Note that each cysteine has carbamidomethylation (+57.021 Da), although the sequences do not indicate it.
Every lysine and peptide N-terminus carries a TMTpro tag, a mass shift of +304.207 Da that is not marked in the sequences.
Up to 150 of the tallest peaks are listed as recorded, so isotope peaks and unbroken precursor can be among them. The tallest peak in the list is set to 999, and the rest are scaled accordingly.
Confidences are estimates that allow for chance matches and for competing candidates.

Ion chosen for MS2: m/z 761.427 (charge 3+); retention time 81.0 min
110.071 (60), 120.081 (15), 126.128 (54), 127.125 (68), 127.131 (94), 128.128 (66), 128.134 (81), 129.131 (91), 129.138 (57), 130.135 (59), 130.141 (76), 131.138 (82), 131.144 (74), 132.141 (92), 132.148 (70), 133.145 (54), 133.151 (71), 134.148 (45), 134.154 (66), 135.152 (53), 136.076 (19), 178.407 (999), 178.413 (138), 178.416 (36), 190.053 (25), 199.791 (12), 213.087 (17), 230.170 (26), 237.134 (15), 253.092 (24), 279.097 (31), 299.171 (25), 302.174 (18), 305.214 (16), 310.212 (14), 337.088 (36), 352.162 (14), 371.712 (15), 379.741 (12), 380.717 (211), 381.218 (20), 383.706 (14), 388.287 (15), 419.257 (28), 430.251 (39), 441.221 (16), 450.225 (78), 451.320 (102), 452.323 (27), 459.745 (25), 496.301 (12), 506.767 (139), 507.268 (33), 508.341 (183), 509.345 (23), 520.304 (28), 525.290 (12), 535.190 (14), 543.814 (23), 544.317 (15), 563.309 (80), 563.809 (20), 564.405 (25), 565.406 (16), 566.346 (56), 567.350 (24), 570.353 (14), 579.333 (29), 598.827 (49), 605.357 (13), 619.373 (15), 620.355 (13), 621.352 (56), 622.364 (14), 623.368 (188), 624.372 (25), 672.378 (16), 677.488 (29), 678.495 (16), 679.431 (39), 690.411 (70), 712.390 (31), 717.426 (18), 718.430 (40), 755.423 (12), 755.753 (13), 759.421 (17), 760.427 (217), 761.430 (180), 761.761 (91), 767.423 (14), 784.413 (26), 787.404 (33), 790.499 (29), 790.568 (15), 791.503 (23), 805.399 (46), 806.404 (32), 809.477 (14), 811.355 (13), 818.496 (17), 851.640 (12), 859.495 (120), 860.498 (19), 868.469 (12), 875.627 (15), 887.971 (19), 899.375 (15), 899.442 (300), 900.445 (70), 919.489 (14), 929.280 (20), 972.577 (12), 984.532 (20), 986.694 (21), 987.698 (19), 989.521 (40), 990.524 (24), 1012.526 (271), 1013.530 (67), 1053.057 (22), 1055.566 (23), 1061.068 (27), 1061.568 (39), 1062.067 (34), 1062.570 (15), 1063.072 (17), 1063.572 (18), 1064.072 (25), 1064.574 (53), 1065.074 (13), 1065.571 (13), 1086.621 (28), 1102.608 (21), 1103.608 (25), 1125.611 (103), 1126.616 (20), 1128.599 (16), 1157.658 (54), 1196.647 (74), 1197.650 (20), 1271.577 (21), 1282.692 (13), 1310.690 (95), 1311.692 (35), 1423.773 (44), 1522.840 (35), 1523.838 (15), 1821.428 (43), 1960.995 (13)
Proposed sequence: NTTYDLIANIVHDGK
Estimated probability: 99%
Not ruled out: none found
Calculated mass: 2281.2563 Da; Explained intensity: 56%; Measured neutral mass: 2281.259 Da; Order not shown by the fragments: none
Marked peaks:
110.071 → imm. H
126.128 → reporter
127.125 → reporter
127.131 → reporter
128.128 → reporter
128.134 → reporter
129.131 → reporter
129.138 → reporter
130.135 → reporter
130.141 → reporter
131.138 → reporter
131.144 → reporter
132.141 → reporter
132.148 → reporter
133.145 → reporter
133.151 → reporter
134.148 → reporter
134.154 → reporter
135.152 → reporter
136.076 → imm. Y
237.134 → internal-VH
253.092 → internal-HD
279.097 → internal-YD
299.171 → internal-IAN
305.214 → tag ion
352.162 → internal-VHD
371.712 → y4-H2O^2
380.717 → y4^2
381.218 → y4^2+i
419.257 → b1
430.251 → y5^2
451.320 → y1
452.323 → y1+i
508.341 → y2
509.345 → y2+i
520.304 → b2
543.814 → y7^2
544.317 → y7^2+i
579.333 → y8^2
605.357 → y3-H2O
621.352 → b3
623.368 → y3
624.372 → y3+i
755.423 → prec-H2O^3
755.753 → prec-H2O^3+i
761.430 → prec^3
761.761 → prec^3+i
784.413 → b4
859.495 → y5
860.498 → y5+i
887.971 → b13^2
899.442 → b5
900.445 → b5+i
972.577 → y6
984.532 → a6
1012.526 → b6
1013.530 → b6+i
1086.621 → y7
1125.611 → b7
1126.616 → b7+i
1157.658 → y8
1196.647 → b8
1197.650 → b8+i
1282.692 → a9
1310.690 → b9
1311.692 → b9+i
1423.773 → b10
1522.840 → b11
1523.838 → b11+i

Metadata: Sample from Homo sapiens. The protease here was trypsin. Fragment spectra were generated by HCD and measured on Orbitrap Fusion Lumos.